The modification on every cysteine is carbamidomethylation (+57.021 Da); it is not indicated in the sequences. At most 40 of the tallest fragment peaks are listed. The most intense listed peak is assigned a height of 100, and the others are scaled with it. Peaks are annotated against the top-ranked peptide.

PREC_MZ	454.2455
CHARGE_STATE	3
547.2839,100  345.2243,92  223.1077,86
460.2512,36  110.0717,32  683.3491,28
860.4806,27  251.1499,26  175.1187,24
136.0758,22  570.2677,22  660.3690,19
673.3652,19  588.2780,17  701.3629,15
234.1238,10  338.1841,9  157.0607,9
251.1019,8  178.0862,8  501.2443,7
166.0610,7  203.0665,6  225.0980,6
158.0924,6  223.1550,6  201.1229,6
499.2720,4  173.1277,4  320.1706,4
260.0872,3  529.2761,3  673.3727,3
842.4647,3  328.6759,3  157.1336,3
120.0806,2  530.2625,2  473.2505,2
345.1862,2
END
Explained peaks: 175.12 -> y1, 345.22 -> y3, 460.25 -> y4, 547.28 -> y5, 660.37 -> y6, 860.48 -> y8, 499.27 -> y9²⁺, 251.10 -> b2, 501.24 -> b4, 588.28 -> b5, 701.36 -> b6, 158.09 -> y1-NH3, 529.28 -> y5-H2O, 530.26 -> y5-NH3, 842.46 -> y8-H2O, 570.27 -> b5-H2O, 683.35 -> b6-H2O, 223.11 -> a2, 473.25 -> a4, 673.37 -> a6, 173.13 -> internal SL-CO, 201.12 -> internal SL, 203.07 -> internal SD, 223.16 -> internal LH-CO, 225.10 -> internal HS, 251.15 -> internal LH, 260.09 -> internal SDG, 320.17 -> internal LHS-H2O, 338.18 -> internal LHS, 110.07 -> Imm-H, 136.08 -> Imm-Y
Sequences that fit:
1. SYLHSLLSDGLR (prob. 99%)
Chemical formula: C60H97N17O19
Theoretical neutral mass: 1359.7147 Da
Error: +0.0 ppm
Intensity explained: 93%
Backbone bonds with an ion: 9 of 11
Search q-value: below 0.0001
Precursor neutral mass: 1359.715 Da

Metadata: The sample analysed here came from Nitrososphaera viennensis EN76. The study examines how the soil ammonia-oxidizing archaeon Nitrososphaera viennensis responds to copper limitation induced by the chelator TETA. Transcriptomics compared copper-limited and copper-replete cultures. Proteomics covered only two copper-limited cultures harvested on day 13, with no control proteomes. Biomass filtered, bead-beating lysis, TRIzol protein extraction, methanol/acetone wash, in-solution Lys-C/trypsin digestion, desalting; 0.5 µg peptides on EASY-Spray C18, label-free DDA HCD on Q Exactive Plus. Conditions of this sample: strain: EN76; material: cells; treatment: copper limitation (TETA chelator); time: 13 days; extract: TRIzol protein extract. Protease: trypsin. MS used: Q Exactive Plus. Multiply charged fragments may be listed at their singly charged m/z, since the data were charge-deconvoluted.